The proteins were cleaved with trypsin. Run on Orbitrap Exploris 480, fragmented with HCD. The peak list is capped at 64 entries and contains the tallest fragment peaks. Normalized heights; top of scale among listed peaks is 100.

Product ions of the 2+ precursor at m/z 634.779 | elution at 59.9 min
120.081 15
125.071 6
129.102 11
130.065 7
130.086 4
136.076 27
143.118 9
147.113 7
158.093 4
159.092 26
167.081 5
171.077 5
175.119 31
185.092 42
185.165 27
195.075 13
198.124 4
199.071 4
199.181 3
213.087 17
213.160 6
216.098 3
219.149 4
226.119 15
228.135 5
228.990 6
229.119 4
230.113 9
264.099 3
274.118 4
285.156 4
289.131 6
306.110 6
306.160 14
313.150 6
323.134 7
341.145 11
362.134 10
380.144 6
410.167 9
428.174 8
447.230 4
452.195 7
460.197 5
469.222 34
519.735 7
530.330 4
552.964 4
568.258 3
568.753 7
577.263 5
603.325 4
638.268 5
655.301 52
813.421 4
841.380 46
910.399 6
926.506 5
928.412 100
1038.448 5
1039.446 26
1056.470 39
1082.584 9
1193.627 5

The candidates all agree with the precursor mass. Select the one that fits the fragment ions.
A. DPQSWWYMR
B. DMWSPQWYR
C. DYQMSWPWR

Answer: A
The b and y ions that match come to 11 for A, 2 for B and 2 for C.

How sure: firm
Peak annotations:
136.076,Y immonium
158.093,y1-17
159.092,W immonium
175.119,y1
185.092,a2
195.075,b2-18
198.124,internal PQ-28
213.087,b2
216.098,internal QS
226.119,internal PQ
274.118,internal SW
289.131,y2-17
306.160,y2
313.150,a3
323.134,b3-18
341.145,b3
410.167,b4-18
428.174,b4
452.195,y3-17
460.197,internal SWW
469.222,y3
519.735,y7-18^2
568.258,y8-18^2
568.753,y8-17^2
577.263,y8^2
638.268,y4-17
655.301,y4
841.380,y5
910.399,y6-18
928.412,y6
1039.446,y7-17
1056.470,y7